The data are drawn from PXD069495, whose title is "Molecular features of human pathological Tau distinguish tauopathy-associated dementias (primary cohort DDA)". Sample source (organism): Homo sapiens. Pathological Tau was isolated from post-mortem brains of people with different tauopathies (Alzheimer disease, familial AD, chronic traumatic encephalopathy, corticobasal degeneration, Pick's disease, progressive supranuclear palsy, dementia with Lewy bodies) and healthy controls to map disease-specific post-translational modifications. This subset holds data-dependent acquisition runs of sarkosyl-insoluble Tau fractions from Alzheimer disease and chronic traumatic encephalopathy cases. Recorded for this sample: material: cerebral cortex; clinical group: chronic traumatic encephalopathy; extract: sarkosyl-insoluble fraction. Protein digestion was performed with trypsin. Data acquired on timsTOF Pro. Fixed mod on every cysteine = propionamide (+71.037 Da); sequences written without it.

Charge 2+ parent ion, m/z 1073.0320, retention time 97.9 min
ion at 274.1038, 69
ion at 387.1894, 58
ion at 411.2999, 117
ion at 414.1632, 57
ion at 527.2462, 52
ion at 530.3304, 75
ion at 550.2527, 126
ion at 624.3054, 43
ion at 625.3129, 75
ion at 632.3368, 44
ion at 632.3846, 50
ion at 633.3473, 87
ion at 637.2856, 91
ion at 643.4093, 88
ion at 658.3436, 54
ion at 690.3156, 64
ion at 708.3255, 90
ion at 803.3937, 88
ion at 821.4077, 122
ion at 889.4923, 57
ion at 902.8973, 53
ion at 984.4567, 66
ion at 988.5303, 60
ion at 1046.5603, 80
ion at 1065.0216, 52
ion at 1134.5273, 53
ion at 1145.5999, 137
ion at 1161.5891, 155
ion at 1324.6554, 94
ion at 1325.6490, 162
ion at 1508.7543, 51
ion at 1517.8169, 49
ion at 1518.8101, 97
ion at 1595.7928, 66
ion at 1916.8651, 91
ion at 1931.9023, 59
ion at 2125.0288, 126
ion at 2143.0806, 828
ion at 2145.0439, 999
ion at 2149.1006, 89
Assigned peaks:
y4: 530.33
y5: 643.41
y9: 1046.56
y10: 1161.59
y11: 1324.66
y13: 1508.75
y14: 1595.79
b3: 274.10
b4: 387.19
b5: 550.25
b6: 637.29
b7: 708.33
b8: 821.41
b9: 984.46
b7-H2O: 690.32
b8-H2O: 803.39
precursor: 2145.04
Assignment: SDAIYSALYDGTNMIEIIR
Match confidence: 0.99
Modified residues: none; Molecular formula: C94H149N23O32S; Calculated mass: 2144.0460 Da; Error: +1.6 ppm; Matched intensity: 49%; Bonds covered: 10 of 18; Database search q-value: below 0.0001; Protein: Low-density lipoprotein receptor-related protein 1B (LRP1B, Q9NZR2); Position in protein: 1446-1464; Order not fixed by the main ion series: S1-A3, G11-M14, E16-R19